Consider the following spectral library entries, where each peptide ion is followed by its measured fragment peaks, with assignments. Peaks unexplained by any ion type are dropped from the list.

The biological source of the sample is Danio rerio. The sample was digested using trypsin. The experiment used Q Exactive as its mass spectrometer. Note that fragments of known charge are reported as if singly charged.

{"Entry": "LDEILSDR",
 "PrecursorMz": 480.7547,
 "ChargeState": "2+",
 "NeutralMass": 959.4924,
 "mz_values": [102.06,158.09,175.12,201.12,215.14,217.08,229.12,243.13,245.08,330.17,358.16,360.15,377.18,473.24,490.26,603.35,732.39,847.42],
 "intensity_values": [27,5,60,60,29,6,84,10,21,9,42,10,41,4,100,64,88,81],
 "annotation": ["imm. E","y1-NH3","y1","a2","internal EI-CO","internal DE-CO","b2","internal EI","internal DE","a3","b3","y3-NH3","y3","y4-NH3","y4","y5","y6","y7"]}
Probability: 0.99

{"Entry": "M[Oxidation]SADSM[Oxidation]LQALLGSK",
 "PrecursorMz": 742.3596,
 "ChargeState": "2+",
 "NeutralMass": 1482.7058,
 "mz_values": [129.10,130.09,147.11,159.08,171.08,207.08,216.13,217.06,234.14,235.07,242.11,256.09,274.10,288.10,291.17,306.11,313.19,350.10,357.14,403.13,404.25,421.14,490.16,517.33,588.37,699.40,710.36,716.43,829.51,976.55,999.59,1063.58,1114.61,1178.61,1249.65,1318.66],
 "intensity_values": [22,6,24,4,19,37,6,17,18,100,11,8,5,7,92,32,7,5,7,5,57,15,4,30,48,7,4,35,46,10,15,21,31,41,16,9],
 "annotation": ["y1-H2O","y1-NH3","y1","internal SA","b2-CH4SO","a2","y2-H2O","b2-H2O","y2","b2","b3-CH4SO","internal SAD-H2O","internal SAD","b3-H2O","y3","b3","internal LQA","internal DSM[Oxidation]","b4-CH4SO","b4-H2O","y4","b4","b5-H2O","y5","y6","y7-NH3","p-CH4SO++","y7","y8","y9","y10-CH4SO","y10","y11-CH4SO","y11","y12","y13-H2O"]}
Probability: 0.99

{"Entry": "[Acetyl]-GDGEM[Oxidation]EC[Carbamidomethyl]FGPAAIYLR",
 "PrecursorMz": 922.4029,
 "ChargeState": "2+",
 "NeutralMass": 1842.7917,
 "mz_values": [102.06,120.08,136.08,175.12,185.13,187.07,215.07,240.13,244.09,259.07,272.09,277.09,288.20,302.10,316.10,334.11,383.12,401.13,437.11,449.13,451.27,530.15,548.16,564.35,635.39,659.20,677.20,803.48,860.50,1007.57,1167.60,1296.64],
 "intensity_values": [5,20,33,31,6,11,11,4,5,7,16,34,21,8,6,10,7,25,6,5,63,14,21,27,16,6,16,40,100,55,39,19],
 "annotation": ["imm. E","imm. F","imm. Y","y1","internal AI","a2","b2","internal PAA","a3","internal EM[Oxidation]-H2O","b3","internal EM[Oxidation]","y2","internal DGE","internal GEM[Oxidation]-H2O","internal GEM[Oxidation]","b4-H2O","b4","internal M[Oxidation]EC[Carbamidomethyl]","internal DGEM[Oxidation]","y3","b5-H2O","b5","y4","y5","b6-H2O","b6","y7","y8","y9","y10","y11"]}
Probability: 0.99

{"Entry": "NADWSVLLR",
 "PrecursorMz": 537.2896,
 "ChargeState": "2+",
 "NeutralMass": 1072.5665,
 "mz_values": [158.09,159.09,169.06,175.12,186.09,187.11,213.16,274.12,288.20,301.11,378.72,384.26,401.29,500.36,587.39,773.46,888.49,959.53],
 "intensity_values": [89,84,25,45,71,8,6,10,12,26,8,6,19,18,78,91,100,19],
 "annotation": ["a2","imm. W","b2-NH3","y1","b2","internal SV","internal VL","internal WS","y2","b3","y6-NH3++","y3-NH3","y3","y4","y5","y6","y7","y8"]}
Probability: 0.99

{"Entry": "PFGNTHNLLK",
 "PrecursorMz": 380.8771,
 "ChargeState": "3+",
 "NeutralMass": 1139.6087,
 "mz_values": [101.11,110.07,120.08,129.10,130.09,147.11,172.07,177.10,200.14,205.10,217.13,228.13,244.17,245.13,252.11,260.20,312.69,327.65,341.22,353.16,363.22,441.21,448.75,449.25,487.32,624.38,725.43,768.34,839.47,878.49,879.47,896.49,1043.56],
 "intensity_values": [4,51,100,64,61,68,6,9,10,9,51,10,5,16,6,16,4,14,4,3,4,6,13,13,17,7,6,91,4,3,13,7,12],
 "annotation": ["imm. K","imm. H","imm. F","y1-H2O","y1-NH3","y1","internal GN","internal FG-CO","internal NL-CO","internal FG","a2","internal NL","y4++","b2","internal HN","y2","y5++","b6++","internal NLL","internal NTH","y6++","b8++","y8++","y8++ isotope","y4","y5","y6","b7","y7","y8-H2O","y8-NH3","y8","y9"]}
Probability: 0.99